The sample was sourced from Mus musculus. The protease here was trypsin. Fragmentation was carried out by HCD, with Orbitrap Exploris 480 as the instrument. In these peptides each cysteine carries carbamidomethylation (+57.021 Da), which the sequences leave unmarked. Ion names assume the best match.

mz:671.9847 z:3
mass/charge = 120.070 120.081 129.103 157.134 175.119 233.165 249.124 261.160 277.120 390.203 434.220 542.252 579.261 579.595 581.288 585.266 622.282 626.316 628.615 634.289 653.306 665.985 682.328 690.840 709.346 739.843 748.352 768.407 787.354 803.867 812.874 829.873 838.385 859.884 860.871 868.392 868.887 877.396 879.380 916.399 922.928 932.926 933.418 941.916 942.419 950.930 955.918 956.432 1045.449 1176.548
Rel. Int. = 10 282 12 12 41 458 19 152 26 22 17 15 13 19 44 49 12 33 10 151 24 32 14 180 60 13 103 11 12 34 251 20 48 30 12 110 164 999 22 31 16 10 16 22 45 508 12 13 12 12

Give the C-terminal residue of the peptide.
Arginine (R).

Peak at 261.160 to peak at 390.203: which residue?
With a residue mass of 129.043, glutamate (E) matches the gap of 129.043.

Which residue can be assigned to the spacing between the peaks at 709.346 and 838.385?
The residue matching the gap of 129.039 is glutamate (E), residue mass 129.043.

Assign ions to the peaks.
y1 at 175.119; y3 at 434.220; y4 at 581.288; y5 at 709.346; y6 at 838.385; y9(2+) at 626.316; y10(2+) at 690.840; y11(2+) at 748.352; y12(2+) at 812.874; y12(3+) at 542.252; y13(2+) at 877.396; y13(3+) at 585.266; y14(2+) at 950.930; y14(3+) at 634.289; b2 at 261.160; b3 at 390.203; b9 at 1176.548; b10(2+) at 653.306; y10-NH3(2+) at 682.328; y11-NH3(2+) at 739.843; y12-H2O(2+) at 803.867; y13-H2O(2+) at 868.392; y13-NH3(2+) at 868.887; y14-H2O(2+) at 941.916; y14-NH3(2+) at 942.419; a2 at 233.165; p-H2O(3+) at 665.985; int(FE-CO) at 249.124; int(FE) at 277.120; imm(F) at 120.081

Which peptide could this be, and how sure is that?
LFEEDEREKEQFCVR [very high]